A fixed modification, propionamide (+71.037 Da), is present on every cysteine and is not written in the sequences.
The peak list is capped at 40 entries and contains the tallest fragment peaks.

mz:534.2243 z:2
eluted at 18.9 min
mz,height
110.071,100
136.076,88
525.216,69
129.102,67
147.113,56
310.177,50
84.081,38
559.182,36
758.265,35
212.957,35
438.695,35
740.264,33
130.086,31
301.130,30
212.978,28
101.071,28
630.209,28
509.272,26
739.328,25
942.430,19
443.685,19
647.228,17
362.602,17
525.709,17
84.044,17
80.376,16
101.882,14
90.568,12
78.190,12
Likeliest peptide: [Formyl]-YHDDAQYK
Chance of being right: 90%
Modified residues: formylation on the N-terminus
Mass error: -1.4 ppm
Matched intensity: 81%
Bonds covered: 6 of 7
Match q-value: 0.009
Residues whose order the peaks leave open: none
Peaks accounted for:
147.113	y1
310.177	y2
509.272	y4
739.328	y6
438.695	y7 2+
559.182	b4
630.209	b5
758.265	b6
129.102	y1-H2O
130.086	y1-NH3
740.264	b6-H2O
301.130	a2
525.216	parent-H2O 2+
525.709	parent-NH3 2+
84.044	imm. Q-NH3
84.081	imm. K-NH3
101.071	imm. Q
110.071	imm. H
136.076	imm. Y

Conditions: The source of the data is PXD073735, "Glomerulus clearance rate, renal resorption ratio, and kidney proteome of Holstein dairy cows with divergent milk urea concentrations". In terms of species, the sample is from Bos taurus. Sample conditions: strain: German Holstein; material: kidney cortex and medulla; medium: total mixed ration, 15% crude protein. Proteolytic enzyme: trypsin. Spectra were acquired on Q Exactive HF.